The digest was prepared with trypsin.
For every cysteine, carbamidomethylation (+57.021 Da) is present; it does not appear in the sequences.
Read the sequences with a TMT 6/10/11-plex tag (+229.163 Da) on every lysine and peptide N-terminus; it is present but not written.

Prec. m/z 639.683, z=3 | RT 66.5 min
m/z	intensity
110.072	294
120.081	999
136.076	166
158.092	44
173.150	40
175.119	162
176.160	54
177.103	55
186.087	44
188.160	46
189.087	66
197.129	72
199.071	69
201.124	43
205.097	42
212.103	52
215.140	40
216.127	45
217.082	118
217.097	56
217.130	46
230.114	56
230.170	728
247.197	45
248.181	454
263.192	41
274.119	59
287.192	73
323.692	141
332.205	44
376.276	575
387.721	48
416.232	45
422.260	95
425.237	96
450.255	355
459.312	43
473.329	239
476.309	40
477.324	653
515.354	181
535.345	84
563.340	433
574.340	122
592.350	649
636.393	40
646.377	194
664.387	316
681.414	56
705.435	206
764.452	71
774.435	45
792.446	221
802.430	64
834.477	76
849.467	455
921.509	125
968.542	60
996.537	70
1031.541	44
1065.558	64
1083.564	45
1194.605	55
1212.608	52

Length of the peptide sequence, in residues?
The peptide is 13 residues long.

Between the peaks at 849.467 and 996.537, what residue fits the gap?
The residue mass of phenylalanine (F) is 147.068, which matches the gap of 147.070.

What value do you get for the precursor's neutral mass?
First m/z − 1.00728, then × 3: 1916.027 Da.

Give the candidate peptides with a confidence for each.
GYLTQGFSEIDTK
How sure: very strong

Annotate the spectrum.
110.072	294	?
120.081	999	Imm-F
136.076	166	Imm-Y
158.092	44	internal QG-28
173.150	40	?
175.119	162	?
176.160	54	?
177.103	55	internal GF-28
186.087	44	internal QG
188.160	46	?
189.087	66	internal SE-28
197.129	72	internal LT-18
199.071	69	internal SE-18
201.124	43	?
205.097	42	internal GF
212.103	52	internal TQ-18
215.140	40	internal LT
216.127	45	?
217.082	118	internal SE
217.097	56	?
217.130	46	?
230.114	56	internal TQ
230.170	728	whole tag
247.197	45	?
248.181	454	?
263.192	41	?
274.119	59	?
287.192	73	b1
323.692	141	?
332.205	44	?
376.276	575	y1
387.721	48	?
416.232	45	?
422.260	95	a2
425.237	96	?
450.255	355	b2
459.312	43	y2-18
473.329	239	?
476.309	40	?
477.324	653	y2
515.354	181	?
535.345	84	a3
563.340	433	b3
574.340	122	y3-18
592.350	649	y3
636.393	40	a4
646.377	194	b4-18
664.387	316	b4
681.414	56	?
705.435	206	y4
764.452	71	a5
774.435	45	b5-18
792.446	221	b5
802.430	64	?
834.477	76	y5
849.467	455	b6
921.509	125	y6
968.542	60	a7
996.537	70	b7
1031.541	44	?
1065.558	64	b8-18
1083.564	45	b8
1194.605	55	b9-18
1212.608	52	b9

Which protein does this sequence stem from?
Integral membrane protein-like (SED0021, Q8KPT7), residues 123 to 135 (other genes whose proteins hold it: 1).

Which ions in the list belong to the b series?
b1, b2, b3, b4, b5, b6, b7, b8 and b9.

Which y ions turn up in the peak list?
y1, y2, y3, y4, y5 and y6.

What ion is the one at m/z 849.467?
mz=849.467; ion=b6; description=the first 6 residues (GYLTQG), charge 1+